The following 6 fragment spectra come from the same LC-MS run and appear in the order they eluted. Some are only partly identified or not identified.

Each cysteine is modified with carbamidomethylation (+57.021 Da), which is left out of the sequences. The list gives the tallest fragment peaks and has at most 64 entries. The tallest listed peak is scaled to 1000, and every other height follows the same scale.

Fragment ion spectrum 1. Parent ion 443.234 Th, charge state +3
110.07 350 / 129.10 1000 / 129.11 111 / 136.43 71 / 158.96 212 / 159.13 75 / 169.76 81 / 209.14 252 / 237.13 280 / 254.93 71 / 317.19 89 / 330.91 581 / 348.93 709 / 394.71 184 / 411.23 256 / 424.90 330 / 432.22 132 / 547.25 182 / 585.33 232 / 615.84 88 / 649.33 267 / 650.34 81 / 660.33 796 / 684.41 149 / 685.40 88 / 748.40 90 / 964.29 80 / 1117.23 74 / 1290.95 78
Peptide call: unassigned

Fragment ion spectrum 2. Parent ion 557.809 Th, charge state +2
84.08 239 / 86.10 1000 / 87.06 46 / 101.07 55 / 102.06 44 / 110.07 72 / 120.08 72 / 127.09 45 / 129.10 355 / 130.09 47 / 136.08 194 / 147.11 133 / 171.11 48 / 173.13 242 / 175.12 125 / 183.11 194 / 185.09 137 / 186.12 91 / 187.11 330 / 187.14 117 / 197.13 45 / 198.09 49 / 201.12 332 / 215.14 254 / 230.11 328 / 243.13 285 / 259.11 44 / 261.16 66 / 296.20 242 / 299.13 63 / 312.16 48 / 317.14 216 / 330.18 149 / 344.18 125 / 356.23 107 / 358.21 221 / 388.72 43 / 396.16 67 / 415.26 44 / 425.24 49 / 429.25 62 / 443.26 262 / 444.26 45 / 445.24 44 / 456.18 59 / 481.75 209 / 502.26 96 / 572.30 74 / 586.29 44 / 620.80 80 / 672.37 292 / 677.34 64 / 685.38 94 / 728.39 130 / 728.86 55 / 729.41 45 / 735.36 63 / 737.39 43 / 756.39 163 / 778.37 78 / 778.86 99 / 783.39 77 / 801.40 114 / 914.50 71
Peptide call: SVTVVEAGPAGK
Confidence: 70%
Other candidates: nothing close
Assignments:
immonium K-NH3: 84.08
immonium E: 102.06
y1-H2O: 129.10
y1-NH3: 130.09
y1: 147.11
y2-H2O: 186.12
b2: 187.11
y5: 429.25
y8: 728.39

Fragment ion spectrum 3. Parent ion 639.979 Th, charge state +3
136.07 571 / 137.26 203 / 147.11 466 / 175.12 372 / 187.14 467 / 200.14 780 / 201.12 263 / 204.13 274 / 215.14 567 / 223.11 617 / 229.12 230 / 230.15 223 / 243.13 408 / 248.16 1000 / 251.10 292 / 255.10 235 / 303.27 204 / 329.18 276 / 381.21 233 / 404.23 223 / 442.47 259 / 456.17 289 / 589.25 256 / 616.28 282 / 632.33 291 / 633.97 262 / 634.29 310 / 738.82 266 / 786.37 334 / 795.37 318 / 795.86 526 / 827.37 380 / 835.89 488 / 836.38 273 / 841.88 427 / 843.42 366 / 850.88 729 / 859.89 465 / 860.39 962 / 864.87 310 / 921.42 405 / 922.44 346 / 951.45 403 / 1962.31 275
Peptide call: no confident match

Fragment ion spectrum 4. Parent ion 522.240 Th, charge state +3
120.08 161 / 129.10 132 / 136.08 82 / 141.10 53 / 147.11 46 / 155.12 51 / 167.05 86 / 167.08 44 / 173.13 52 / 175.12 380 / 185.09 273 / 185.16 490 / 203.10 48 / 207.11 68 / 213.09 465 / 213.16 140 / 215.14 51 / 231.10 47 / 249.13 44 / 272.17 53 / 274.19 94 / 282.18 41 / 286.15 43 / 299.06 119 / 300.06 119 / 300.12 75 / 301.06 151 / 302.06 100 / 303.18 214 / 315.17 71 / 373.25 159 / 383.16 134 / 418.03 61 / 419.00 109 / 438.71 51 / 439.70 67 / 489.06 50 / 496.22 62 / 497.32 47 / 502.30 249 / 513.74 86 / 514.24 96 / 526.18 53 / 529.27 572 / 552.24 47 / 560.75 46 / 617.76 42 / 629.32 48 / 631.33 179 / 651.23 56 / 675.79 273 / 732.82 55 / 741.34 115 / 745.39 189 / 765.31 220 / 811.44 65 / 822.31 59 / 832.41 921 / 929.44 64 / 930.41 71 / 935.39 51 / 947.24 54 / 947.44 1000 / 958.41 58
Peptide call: unknown

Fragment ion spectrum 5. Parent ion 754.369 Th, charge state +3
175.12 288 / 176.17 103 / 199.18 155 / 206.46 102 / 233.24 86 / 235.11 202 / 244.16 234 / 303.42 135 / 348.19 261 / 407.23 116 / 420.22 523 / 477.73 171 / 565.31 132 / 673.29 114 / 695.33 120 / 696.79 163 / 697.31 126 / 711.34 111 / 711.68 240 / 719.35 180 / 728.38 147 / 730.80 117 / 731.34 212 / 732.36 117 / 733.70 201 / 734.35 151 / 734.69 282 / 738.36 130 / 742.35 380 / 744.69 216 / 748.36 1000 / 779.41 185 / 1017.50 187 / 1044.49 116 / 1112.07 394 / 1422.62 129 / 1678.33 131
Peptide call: no reliable match

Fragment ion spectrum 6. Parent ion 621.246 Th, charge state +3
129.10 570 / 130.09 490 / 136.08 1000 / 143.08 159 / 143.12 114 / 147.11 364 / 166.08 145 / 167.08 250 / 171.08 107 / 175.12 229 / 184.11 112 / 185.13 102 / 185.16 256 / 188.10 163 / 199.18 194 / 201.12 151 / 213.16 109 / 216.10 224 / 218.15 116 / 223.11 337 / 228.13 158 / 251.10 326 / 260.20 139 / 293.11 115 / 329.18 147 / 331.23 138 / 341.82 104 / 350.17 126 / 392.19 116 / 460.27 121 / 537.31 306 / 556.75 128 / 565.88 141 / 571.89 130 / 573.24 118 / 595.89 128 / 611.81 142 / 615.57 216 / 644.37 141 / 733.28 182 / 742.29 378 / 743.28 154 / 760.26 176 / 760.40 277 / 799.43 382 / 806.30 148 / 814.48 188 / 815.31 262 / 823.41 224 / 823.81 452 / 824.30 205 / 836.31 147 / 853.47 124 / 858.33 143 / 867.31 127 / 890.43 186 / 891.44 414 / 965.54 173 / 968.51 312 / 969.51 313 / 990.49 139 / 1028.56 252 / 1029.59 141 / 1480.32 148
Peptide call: no peptide assigned

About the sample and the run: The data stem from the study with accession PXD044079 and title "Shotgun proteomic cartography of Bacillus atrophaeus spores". The sample derives from Bacillus atrophaeus ATCC 9372. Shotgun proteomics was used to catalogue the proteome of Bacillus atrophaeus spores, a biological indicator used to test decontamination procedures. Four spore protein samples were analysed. Sample details: strain: ATCC 9372; material: spores; extract: SDS-PAGE single band, trypsin digest. Proteins were subjected to digestion with trypsin. Instrument: Q Exactive HF.